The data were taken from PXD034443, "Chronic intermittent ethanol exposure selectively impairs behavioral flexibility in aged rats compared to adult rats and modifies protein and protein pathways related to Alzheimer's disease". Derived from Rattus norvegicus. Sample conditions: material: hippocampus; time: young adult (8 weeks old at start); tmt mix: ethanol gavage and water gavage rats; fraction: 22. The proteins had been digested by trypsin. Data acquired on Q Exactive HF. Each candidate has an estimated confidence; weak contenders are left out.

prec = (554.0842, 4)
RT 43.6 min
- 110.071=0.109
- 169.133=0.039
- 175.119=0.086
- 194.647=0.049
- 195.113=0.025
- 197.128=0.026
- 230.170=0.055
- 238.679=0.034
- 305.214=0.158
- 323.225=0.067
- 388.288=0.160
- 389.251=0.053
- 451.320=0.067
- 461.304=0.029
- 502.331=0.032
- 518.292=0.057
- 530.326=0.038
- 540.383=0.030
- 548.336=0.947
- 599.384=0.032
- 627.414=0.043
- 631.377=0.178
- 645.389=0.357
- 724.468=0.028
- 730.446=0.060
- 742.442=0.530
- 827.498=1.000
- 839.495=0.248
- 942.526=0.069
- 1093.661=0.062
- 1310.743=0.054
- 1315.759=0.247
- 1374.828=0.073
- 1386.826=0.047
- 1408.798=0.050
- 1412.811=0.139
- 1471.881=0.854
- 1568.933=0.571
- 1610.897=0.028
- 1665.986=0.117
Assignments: 175.119 -> y1; 389.251 -> y3; 518.292 -> y4; 631.377 -> y5; 730.446 -> y6; 827.498 -> y7; 942.526 -> y8; 1374.828 -> y9; 1471.881 -> y10; 1568.933 -> y11; 1665.986 -> y12; 548.336 -> b2; 645.389 -> b3; 742.442 -> b4; 839.495 -> b5; 1386.826 -> b7; 530.326 -> b2-H2O; 169.133 -> int. PV-CO; 195.113 -> int. PP; 197.128 -> int. PV; 627.414 -> int. PPK(+304.21); 724.468 -> int. PPPK(+304.21); 305.214 -> intact tag
Peptide candidates:
- K(+304.21)DPPPK(+304.21)DPVIETIR - 85%
- (+304.21)-KDPPPK(+304.21)DPVIETIR - 10%
Mods: a TMTpro tag on K1 and a TMTpro tag on K6
Monoisotopic mass: 2212.3076 Da
Precursor mass error: +0.0 ppm
Intensity explained: 82%
Precursor neutral mass: 2212.308 Da
Order not shown by the fragments: K1-D2, T12-I13